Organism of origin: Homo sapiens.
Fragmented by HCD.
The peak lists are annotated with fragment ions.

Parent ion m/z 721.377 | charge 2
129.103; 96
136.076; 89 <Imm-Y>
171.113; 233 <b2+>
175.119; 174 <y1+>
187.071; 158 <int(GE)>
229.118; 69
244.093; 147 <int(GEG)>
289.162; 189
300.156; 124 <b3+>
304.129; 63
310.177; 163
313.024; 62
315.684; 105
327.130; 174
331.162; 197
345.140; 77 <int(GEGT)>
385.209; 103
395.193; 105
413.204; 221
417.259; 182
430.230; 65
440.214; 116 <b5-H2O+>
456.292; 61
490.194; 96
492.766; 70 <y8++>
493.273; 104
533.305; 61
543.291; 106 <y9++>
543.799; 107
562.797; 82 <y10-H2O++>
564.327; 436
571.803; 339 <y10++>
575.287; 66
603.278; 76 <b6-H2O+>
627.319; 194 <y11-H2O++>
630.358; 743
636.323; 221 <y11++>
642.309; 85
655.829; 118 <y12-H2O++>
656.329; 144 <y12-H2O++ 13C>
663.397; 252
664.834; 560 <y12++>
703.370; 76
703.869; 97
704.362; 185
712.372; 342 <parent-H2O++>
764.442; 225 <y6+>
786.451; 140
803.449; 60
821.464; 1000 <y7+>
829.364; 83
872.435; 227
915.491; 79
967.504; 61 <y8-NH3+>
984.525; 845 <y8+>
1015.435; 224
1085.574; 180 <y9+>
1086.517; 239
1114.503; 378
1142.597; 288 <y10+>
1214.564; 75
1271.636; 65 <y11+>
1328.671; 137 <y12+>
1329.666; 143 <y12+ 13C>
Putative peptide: IGEGTYGQVYKAR
Estimated probability: 0.99
Modifications: none | Molecular formula: C64H100N18O20 | Explained intensity: 53% | From protein: Cyclin-dependent kinase 13 (CDK13, Q14004) | Position in protein: 711-723 | Protein's organism: Homo sapiens | Measured neutral mass: 1440.739 Da